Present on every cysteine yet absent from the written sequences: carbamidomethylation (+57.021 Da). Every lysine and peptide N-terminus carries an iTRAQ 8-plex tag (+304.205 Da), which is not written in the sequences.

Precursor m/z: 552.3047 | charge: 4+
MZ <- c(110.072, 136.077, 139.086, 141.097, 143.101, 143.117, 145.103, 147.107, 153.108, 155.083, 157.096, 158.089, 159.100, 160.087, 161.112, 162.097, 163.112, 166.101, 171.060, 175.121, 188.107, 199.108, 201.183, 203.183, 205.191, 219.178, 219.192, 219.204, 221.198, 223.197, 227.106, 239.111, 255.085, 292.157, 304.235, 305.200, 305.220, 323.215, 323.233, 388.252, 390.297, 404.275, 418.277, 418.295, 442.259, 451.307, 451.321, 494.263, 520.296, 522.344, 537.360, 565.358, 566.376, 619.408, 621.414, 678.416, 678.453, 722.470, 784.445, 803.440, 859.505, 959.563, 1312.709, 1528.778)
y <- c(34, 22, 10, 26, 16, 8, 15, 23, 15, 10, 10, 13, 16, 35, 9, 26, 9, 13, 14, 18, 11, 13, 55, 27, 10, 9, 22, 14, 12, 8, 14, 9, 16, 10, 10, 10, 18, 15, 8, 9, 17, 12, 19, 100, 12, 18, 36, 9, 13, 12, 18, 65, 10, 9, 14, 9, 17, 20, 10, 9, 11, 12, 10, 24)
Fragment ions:
- H immonium, 110.07
- a1, 390.30
- b1, 418.30
- y1, 451.32
- a2, 537.36
- b2, 565.36
- y3, 621.41
- b3, 678.45
- y4, 722.47
- y11, 1528.78
Peptide call: LFLPEGPCEHTVAK
Conf.: 0.90
Other contenders: none
Precursor mass error: -8.2 ppm; Share of listed intensity explained: 31%; Neutral mass: 2205.190 Da

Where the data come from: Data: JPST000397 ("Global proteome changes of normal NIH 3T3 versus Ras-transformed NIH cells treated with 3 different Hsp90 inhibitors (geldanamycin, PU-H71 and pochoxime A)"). The sample under study is from Mus musculus. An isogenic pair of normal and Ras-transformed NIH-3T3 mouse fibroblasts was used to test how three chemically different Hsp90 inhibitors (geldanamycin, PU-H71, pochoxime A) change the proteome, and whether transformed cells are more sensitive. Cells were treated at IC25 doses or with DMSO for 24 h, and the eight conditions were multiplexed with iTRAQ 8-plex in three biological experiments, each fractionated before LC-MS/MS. Conditions of this sample: material: cultured fibroblast cells; time: 24 h treatment; medium: DMEM with 10% fetal bovine serum; mixed in run: normal NIH-3T3 and Ras-transformed NIH-3T3 cells treated with vehicle (DMSO), geldanamycin, PU-H71 or pochoxime A. The digest was prepared with trypsin. Instrument | TripleTOF 5600.